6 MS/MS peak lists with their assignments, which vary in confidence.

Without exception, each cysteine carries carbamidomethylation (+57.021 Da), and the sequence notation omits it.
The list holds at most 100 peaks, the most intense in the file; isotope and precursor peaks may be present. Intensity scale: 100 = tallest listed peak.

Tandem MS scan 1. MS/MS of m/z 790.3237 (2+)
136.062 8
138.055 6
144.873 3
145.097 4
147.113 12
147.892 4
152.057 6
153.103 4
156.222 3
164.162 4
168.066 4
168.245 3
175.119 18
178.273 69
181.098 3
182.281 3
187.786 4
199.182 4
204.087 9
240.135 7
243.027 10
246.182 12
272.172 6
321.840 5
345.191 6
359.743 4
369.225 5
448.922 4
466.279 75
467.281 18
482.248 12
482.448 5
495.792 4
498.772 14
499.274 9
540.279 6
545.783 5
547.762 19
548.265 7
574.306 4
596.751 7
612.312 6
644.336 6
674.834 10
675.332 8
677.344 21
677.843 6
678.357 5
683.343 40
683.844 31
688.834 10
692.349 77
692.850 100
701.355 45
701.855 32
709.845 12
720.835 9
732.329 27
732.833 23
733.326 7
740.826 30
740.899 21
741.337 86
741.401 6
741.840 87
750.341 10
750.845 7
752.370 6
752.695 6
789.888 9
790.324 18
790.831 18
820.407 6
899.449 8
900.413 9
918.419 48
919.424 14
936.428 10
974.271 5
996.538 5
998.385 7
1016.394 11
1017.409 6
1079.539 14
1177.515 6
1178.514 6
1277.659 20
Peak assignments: no assignments
Peptide: no confident match

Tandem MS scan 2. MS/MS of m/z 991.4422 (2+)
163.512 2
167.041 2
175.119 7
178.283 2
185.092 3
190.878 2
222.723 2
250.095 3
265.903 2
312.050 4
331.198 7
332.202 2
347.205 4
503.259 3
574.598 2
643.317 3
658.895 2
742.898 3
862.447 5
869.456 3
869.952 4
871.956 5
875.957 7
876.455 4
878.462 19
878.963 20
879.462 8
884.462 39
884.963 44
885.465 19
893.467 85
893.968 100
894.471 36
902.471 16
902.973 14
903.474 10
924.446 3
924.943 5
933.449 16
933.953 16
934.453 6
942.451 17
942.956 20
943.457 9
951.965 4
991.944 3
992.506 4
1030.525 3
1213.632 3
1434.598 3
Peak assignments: no assignments
Peptide: no reliable match

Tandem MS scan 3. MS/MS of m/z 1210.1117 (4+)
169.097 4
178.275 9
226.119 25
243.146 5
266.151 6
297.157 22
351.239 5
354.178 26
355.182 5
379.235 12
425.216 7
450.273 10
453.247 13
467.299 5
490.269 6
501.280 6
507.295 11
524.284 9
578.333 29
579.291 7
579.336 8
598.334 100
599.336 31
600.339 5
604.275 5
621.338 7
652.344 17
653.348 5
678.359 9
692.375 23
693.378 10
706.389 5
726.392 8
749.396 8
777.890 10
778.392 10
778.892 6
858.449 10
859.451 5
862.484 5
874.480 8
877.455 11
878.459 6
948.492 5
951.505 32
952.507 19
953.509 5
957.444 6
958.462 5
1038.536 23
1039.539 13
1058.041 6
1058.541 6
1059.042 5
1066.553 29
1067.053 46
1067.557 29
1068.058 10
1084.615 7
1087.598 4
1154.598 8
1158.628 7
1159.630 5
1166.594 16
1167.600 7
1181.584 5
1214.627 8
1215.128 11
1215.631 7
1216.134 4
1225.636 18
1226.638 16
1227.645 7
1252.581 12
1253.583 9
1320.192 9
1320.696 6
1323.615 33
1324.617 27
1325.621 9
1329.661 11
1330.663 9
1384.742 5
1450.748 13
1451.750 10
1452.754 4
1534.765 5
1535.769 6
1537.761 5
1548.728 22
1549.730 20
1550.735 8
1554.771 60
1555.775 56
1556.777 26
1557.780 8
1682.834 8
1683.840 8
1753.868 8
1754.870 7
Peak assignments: no assignments
Peptide: unassigned

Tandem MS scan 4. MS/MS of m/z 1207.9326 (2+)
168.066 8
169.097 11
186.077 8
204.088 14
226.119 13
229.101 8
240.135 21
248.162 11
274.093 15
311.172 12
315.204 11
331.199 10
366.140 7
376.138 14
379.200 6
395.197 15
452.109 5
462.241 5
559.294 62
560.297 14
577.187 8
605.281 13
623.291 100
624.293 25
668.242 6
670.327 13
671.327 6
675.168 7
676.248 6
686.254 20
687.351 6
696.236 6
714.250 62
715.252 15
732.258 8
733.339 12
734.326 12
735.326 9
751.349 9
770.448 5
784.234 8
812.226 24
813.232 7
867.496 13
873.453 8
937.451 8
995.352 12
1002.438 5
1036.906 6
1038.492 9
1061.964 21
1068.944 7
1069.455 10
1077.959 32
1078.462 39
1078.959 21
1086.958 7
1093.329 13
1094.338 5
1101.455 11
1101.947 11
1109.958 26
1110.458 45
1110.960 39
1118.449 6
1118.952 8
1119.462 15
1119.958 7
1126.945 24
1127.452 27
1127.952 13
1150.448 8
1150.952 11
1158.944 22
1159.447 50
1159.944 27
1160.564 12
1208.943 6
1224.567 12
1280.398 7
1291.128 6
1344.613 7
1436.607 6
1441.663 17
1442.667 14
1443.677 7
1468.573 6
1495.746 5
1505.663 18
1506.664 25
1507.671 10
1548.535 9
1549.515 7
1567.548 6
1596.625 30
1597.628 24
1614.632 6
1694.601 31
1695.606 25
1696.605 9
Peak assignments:
y2 248.16
y3 395.20
y5 623.29
y6 751.35
y8 937.45
y9 1038.49
y11 1224.57
b6 675.17
b7 812.23
y3-CH4SO 331.20
y4-CH4SO 462.24
y5-CH4SO 559.29
y5-H2O 605.28
y6-CH4SO 687.35
y6-H2O 733.34
y6-NH3 734.33
y8-CH4SO 873.45
y11-CH4SO 1160.56
y14-H3PO4 1505.66
b6-H3PO4 577.19
b7-H3PO4 714.25
b10-H3PO4 1093.33
b16-H3PO4 1694.60
a7 784.23
prec-H3PO4(2+) 1158.94
internal PMM(+15.99) 376.14
y5-CH4SO 13C 560.30
y5 13C 624.29
b7-H3PO4 13C 715.25
y6-NH3 13C 735.33
b7 13C 813.23
b10-H3PO4 13C 1094.34
prec-H3PO4(2+) 13C 1159.45
prec-H3PO4(2+) 13C2 1159.94
y14-H3PO4 13C 1506.66
y14-H3PO4 13C2 1507.67
b16-H3PO4 13C 1695.61
b16-H3PO4 13C2 1696.61
Peptide: YGGDS(+79.97)DHPS(+79.97)DGETSVQPMM(+15.99)TK (more likely than not); alternatively YGGDS(+79.97)DHPS(+79.97)DGETSVQPM(+15.99)MTK (less likely)

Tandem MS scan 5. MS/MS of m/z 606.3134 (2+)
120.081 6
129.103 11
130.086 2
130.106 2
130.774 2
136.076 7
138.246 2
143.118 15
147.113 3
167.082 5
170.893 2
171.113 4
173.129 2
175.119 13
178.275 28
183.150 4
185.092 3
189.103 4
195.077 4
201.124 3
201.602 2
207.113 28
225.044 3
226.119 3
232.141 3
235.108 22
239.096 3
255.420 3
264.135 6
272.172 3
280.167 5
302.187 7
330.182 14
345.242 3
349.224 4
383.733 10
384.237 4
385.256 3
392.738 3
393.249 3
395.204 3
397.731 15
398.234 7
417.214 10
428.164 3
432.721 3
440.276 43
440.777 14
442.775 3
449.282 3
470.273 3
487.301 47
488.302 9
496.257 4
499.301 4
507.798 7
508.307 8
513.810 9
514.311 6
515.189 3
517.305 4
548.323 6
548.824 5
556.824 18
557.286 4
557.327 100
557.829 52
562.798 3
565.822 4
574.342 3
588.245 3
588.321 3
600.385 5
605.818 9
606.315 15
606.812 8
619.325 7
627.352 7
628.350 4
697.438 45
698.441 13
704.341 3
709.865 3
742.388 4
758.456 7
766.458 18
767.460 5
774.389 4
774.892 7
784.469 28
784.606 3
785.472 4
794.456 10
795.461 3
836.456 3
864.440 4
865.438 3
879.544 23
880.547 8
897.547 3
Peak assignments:
y1 175.12
y4 487.30
y5 600.39
y6 697.44
y6(2+) 349.22
y7 864.44
y7(2+) 432.72
y9(2+) 562.80
b2 235.11
b4 515.19
y4-NH3 470.27
y7-H3PO4 766.46
y7-H3PO4(2+) 383.73
y8-H3PO4 879.54
y8-H3PO4(2+) 440.28
y9-H3PO4(2+) 513.81
b3-H2O 330.18
b4-H3PO4 417.21
b6-H3PO4 627.35
a2 207.11
prec-H3PO4(2+) 557.33
prec(2+) 606.32
internal PS-H2O 167.08
internal PS 185.09
internal FIS(+79.97) 428.16
Imm-F 120.08
y7-H3PO4(2+) 13C 384.24
y8-H3PO4(2+) 13C 440.78
y4 13C 488.30
y9-H3PO4(2+) 13C 514.31
prec-H3PO4(2+) 13C 557.83
prec(2+) 13C 606.81
b6-H3PO4 13C 628.35
y6 13C 698.44
y7-H3PO4 13C 767.46
y7 13C 865.44
y8-H3PO4 13C 880.55
Peptide: SFIS(+79.97)PIPSKR (almost certain)
Error: +0.9 ppm
Explained intensity: 63%

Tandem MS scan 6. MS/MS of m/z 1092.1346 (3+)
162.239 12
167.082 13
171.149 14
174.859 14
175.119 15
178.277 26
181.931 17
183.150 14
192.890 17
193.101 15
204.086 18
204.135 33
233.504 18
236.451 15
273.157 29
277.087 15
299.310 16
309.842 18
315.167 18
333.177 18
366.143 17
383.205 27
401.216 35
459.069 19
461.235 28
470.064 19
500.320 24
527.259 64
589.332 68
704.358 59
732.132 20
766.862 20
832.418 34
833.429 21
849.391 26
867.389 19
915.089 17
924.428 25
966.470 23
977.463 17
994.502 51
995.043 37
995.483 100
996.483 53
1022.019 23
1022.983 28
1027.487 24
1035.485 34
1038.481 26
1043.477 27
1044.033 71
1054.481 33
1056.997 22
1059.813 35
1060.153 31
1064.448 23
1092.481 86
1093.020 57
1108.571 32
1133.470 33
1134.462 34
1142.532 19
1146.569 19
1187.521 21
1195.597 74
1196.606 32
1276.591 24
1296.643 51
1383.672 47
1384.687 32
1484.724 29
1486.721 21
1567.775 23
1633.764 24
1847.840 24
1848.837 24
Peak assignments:
y2 204.14
y3 333.18
y4 461.24
y5 589.33
y6 704.36
y7 832.42
y8 995.48
y9 1108.57
y10 1195.60
y11 1296.64
y12 1383.67
y13 1484.72
y16 1847.84
y16(2+) 924.43
b3 273.16
b4 401.22
b10 1064.45
y3-H2O 315.17
y8-H2O 977.46
y14-CH4SO 1567.78
y19-H3PO4(2+) 1057.00
y23-H3PO4(2+) 1276.59
b4-H2O 383.21
b6-H3PO4 527.26
b9-H3PO4 867.39
b10-H3PO4 966.47
b11-H3PO4 1133.47
internal EM(+15.99) 277.09
y7 13C 833.43
y8 13C 996.48
b11-H3PO4 13C 1134.46
y10 13C 1196.61
y12 13C 1384.69
y16 13C 1848.84
Peptide: SGKQGS(+79.97)PDQVS(+79.97)PVSEM(+15.99)TSTSLYQDKQEGK (almost certain)
Error: +1.0 ppm
Explained intensity: 53%

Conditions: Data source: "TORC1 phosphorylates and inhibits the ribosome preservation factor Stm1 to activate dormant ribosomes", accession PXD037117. Species in the dataset: Saccharomyces cerevisiae and Homo sapiens. The study asks how TORC1 controls dormant ribosomes held by the preservation factor Stm1 under rapamycin or nitrogen starvation, and whether TORC1 phosphorylates Stm1 on re-feeding; the mammalian ortholog SERBP1 is also studied. Cells lysed in guanidine HCl, reduced, alkylated with chloroacetamide, trypsin digested, C18 desalted, Fe(III)-IMAC phosphopeptide enrichment; EASY-nLC 1200 C18 nanoLC, Orbitrap Fusion Lumos DDA with HCD and Orbitrap MS2. MS used: Orbitrap Fusion Lumos.